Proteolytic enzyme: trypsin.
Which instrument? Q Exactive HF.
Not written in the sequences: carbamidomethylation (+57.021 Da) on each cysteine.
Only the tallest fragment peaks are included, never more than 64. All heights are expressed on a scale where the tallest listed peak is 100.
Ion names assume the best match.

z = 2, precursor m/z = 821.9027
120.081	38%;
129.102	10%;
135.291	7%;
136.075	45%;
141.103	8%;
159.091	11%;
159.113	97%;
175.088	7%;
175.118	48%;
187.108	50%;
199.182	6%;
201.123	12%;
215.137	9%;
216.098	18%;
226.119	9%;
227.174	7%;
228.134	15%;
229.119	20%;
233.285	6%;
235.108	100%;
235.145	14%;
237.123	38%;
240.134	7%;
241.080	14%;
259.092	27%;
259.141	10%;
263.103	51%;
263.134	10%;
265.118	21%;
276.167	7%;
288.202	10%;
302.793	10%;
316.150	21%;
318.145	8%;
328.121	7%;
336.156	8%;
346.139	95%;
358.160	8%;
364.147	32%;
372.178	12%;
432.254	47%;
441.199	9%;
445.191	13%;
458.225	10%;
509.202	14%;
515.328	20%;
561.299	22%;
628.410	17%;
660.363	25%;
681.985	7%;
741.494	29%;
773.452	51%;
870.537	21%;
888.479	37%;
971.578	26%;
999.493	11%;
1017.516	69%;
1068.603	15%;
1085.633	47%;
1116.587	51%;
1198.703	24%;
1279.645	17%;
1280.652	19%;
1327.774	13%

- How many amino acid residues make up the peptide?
  A total of 14 residues.

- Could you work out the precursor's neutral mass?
  1641.791 Da, i.e. (m/z − 1.00728) × 2.

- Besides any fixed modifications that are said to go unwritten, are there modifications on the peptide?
  No modifications to list.

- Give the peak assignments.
  175.118 → y1 +R
276.167 → y2 +T
432.254 → y4 +GV
561.299 → y5 +E
660.363 → y6 +V
773.452 → y7 +I
888.479 → y8 +D
1017.516 → y9 +E
1116.587 → y10 +V
1279.645 → y11 +Y
263.103 → b2 +DF
364.147 → b3 +T
259.141 → y2-NH3
999.493 → y9-H2O
346.139 → b3-H2O
509.202 → b4-H2O
235.108 → a2
336.156 → a3
201.123 → int. VT
229.119 → int. VE
237.123 → int. TY-CO
265.118 → int. TY
358.160 → int. EDI
120.081 → imm F
136.075 → imm Y
1280.652 → y11 isotope

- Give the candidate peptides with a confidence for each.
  {"DFTYVEDIVEGVTR": "high, 99%"}
Likely interfering peptide: SVEELNTELLNLLR, charge 2, m/z 821.95; its peaks: b2 187.108, y2 288.202, b3 316.150, b4 445.191, y4 515.328, y5 628.410, y6 741.494, y7 870.537, y9 1085.633